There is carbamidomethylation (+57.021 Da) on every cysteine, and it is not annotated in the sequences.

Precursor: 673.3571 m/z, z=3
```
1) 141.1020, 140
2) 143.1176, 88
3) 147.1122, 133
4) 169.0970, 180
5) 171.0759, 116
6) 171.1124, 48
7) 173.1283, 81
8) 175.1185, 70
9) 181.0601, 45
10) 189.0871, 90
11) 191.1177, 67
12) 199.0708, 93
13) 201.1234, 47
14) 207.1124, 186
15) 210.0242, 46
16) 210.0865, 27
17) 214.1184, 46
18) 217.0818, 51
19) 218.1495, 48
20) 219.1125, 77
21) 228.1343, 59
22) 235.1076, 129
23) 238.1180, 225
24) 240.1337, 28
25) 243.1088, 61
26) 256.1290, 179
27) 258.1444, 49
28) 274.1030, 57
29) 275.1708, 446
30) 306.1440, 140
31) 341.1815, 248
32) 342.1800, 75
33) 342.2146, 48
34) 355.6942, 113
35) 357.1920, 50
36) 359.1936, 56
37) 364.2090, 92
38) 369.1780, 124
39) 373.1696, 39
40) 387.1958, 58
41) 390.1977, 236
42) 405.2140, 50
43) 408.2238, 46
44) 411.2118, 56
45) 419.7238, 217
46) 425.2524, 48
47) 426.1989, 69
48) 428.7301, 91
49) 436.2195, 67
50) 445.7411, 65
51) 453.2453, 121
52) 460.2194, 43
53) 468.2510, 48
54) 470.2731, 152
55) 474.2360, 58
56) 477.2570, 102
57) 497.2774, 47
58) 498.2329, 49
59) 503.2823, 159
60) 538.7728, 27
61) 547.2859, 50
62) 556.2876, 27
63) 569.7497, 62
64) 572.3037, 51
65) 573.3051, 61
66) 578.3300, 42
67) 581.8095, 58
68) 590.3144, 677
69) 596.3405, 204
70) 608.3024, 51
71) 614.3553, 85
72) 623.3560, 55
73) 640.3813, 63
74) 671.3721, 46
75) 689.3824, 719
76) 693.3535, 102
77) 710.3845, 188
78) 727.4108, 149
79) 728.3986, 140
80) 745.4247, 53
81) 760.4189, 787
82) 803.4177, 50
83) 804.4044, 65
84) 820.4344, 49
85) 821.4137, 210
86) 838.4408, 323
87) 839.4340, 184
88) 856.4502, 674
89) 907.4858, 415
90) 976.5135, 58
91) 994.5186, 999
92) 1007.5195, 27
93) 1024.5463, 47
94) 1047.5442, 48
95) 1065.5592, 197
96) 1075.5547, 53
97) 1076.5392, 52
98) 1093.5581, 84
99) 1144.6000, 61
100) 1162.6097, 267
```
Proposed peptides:
  ESGLKVNQPASFAVSLN(deam)GAK: 99%
PTMs: deamidation on N17
Molecular formula: C88H144N24O30
Explained intensity: 80%
Order not shown by the fragments: E1-S2, L4-K5
What each peak is: y10 = 994.52 | y8 = 760.42 | y7 = 689.38 | y6 = 590.31 | b8 = 856.45 | y3 = 275.17 | y9 = 907.49 | b8-18 = 838.44 | y12 = 1162.61 | y4 = 390.20 | internal PAS-18 = 238.12 | b8-18^2 = 419.72 | b6-18 = 596.34 | y11 = 1065.56 | b7-18 = 710.38 | internal SF-28 = 207.11 | b8-17 = 839.43 | internal PA = 169.10 | internal PAS = 256.13 | y5 = 503.28 | internal KVNQ = 470.27 | internal PA-28 = 141.10 | internal ASF = 306.14 | b7 = 728.40 | y1 = 147.11 | internal SF = 235.11 | b4-18 = 369.18 | b7-18^2 = 355.69 | b9^2 = 477.26 | b2-18 = 199.07 | b8^2 = 428.73 | a2 = 189.09 | internal GL-28 = 143.12 | b6 = 614.36 | b11-18 = 1093.56 | internal FA = 219.11 | internal VNQ = 342.18 | internal FA-28 = 191.12 | internal NQ = 243.11 | internal PASFAV = 573.31 | y12-18 = 1144.60 | y10-18 = 976.51 | y12^2 = 581.81 | internal PASFA = 474.24 | b3 = 274.10 | b2 = 217.08 | y6-18 = 572.30 | internal SFAV = 405.21 | b11-18^2 = 547.29 | b5^2 = 258.14 | b9-18^2 = 468.25 | y11-18 = 1047.54 | internal KVN = 342.21 | y2 = 218.15 | internal GL = 171.11 | b10 = 1024.55 | y2-17 = 201.12 | y7-18 = 671.37 | internal VN = 214.12 | y4-17 = 373.17 | b11^2 = 556.29 | b10-17 = 1007.52

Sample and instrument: Source organism: Homo sapiens. Conditions of this sample: material: saphenous vein tissue; clinical group: normal saphenous vein; extract: 4 M guanidine hydrochloride extract. The fragments were produced by HCD.